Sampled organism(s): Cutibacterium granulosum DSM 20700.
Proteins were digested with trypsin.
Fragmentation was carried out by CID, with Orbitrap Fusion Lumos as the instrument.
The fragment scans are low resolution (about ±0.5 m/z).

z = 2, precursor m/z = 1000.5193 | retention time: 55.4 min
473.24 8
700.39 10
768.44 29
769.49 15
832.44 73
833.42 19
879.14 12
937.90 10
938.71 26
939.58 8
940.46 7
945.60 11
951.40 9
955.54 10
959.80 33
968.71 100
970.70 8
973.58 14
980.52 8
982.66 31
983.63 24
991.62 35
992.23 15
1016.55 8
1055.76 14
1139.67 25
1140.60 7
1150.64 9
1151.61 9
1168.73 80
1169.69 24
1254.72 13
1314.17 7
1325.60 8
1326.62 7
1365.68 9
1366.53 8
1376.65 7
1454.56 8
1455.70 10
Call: EILTFAADHGIPLM[Oxidation]QATR
Confidence in the match: 90%
PTMs: oxidation on M14; Molecular formula: C88H142N24O27S; Bonds covered: 5 of 17
Fragment ions:
m/z 832.44: y7+
m/z 945.60: y8+
m/z 1139.67: y10+
m/z 1254.72: y11+
m/z 1325.60: y12+
m/z 1168.73: b11+
m/z 980.52: b9-H2O+
m/z 1150.64: b11-H2O+
m/z 970.70: a9+
m/z 991.62: prec-H2O++
m/z 833.42: y7+ isotope
m/z 1140.60: y10+ isotope
m/z 1169.69: b11+ isotope
m/z 1326.62: y12+ isotope